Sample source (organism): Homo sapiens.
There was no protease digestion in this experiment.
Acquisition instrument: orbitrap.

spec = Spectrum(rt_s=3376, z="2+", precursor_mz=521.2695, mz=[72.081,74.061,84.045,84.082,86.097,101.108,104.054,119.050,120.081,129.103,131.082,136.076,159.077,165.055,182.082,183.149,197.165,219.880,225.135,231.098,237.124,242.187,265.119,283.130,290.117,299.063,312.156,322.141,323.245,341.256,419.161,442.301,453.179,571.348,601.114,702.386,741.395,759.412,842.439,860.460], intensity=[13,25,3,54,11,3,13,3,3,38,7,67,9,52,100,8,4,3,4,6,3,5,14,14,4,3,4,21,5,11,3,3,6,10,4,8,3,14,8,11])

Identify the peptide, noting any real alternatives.
KLVTEMGTY
Estimated confidence: confident, 99%

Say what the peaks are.
182.082 → y1
283.130 → y2
242.187 → b2
341.256 → b3
442.301 → b4
571.348 → b5
702.386 → b6
759.412 → b7
860.460 → b8
265.119 → y2-H2O
322.141 → y3-H2O
453.179 → y4-H2O
323.245 → b3-H2O
741.395 → b7-H2O
842.439 → b8-H2O
101.108 → a1
131.082 → internal-GT-CO
159.077 → internal-GT
231.098 → internal-TE
290.117 → internal-MGT
419.161 → internal-TEMG
72.081 → imm V
74.061 → imm T
84.045 → imm E-H2O
84.082 → imm K-NH3
86.097 → imm L/I
104.054 → imm M
136.076 → imm Y

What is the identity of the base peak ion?
Ion: y1. m/z: 182.082. Corresponds to the last residue (Y), charge 1+.

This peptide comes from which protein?
Coatomer subunit beta (COPB1, P53618), residues 513 to 521.

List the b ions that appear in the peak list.
b2, b3, b4, b5, b6, b7 and b8.

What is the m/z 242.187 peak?
mz=242.187; ion=b2; description=the first 2 residues (KL), charge 1+